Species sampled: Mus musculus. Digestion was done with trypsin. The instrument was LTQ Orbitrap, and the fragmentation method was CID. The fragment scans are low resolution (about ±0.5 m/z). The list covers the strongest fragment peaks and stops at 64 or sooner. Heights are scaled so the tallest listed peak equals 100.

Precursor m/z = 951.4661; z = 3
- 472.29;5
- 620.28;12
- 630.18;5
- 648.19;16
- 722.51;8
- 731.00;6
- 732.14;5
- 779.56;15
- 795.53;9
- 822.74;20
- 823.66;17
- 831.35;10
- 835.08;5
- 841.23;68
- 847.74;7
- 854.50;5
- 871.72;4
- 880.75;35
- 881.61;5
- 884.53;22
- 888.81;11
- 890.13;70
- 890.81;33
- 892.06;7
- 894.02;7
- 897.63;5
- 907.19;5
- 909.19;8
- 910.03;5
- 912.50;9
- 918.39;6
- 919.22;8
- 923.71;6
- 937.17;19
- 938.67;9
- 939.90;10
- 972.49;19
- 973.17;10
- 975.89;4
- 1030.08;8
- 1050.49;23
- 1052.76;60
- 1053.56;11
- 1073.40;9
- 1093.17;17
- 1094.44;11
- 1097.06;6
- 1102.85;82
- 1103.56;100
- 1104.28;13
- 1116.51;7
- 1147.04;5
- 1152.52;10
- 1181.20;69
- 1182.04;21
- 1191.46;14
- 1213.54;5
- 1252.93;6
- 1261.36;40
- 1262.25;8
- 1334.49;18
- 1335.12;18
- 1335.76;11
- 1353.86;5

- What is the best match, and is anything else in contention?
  {"ALFC(+57.02)GVTC(+57.02)ALDSDGNLVLDPTTKQEK": "high, 99%"}

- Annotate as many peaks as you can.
  620.28 (a6), 648.19 (b6), 779.56 (y14 2+), 822.74 (y15 2+), 831.35 (y7), 841.23 (y23 3+), 880.75 (y16 2+), 890.13 (y24 3+), 897.63 (b17 2+), 937.17 (y17 2+), 972.49 (y18 2+), 1052.76 (y19 2+), 1102.85 (y20 2+), 1152.52 (y21 2+ or b22-H2O 2+), 1181.20 (y22 2+), 1261.36 (y23 2+), 1335.12 (y24 2+), 1353.86 (b25 2+)

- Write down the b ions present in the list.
  b6, b17 and b25.

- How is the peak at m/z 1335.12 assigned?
  Peak m/z 1335.12 -> y24 2+: the last 24 residues (FCGVTCALDSDGNLVLDPTTKQEK), charge 2+.